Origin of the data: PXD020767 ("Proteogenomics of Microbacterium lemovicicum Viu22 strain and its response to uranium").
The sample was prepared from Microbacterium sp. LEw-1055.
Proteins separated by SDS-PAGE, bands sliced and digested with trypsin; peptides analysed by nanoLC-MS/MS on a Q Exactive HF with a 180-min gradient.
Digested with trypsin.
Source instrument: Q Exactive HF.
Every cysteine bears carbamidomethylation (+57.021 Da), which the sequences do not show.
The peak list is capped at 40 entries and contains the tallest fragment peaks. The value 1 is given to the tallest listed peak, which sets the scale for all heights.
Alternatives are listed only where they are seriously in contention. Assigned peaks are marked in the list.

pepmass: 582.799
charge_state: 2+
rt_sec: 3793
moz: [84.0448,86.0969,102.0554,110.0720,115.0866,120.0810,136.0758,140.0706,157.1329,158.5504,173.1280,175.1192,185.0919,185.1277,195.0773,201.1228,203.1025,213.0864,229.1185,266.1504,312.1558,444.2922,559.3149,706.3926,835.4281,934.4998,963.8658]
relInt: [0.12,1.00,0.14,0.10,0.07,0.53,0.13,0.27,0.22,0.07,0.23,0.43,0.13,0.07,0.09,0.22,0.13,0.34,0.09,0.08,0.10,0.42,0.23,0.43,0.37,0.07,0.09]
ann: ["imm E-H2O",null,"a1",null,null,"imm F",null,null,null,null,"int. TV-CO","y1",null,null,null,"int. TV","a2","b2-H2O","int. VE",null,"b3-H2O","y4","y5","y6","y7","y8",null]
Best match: ETVEFDAVVR
Confidence in the match: confident, 99%
Not ruled out: none close
Elemental formula: C51H81N13O18; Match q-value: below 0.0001; Order not fixed by the main ion series: E1-T2, A7-V9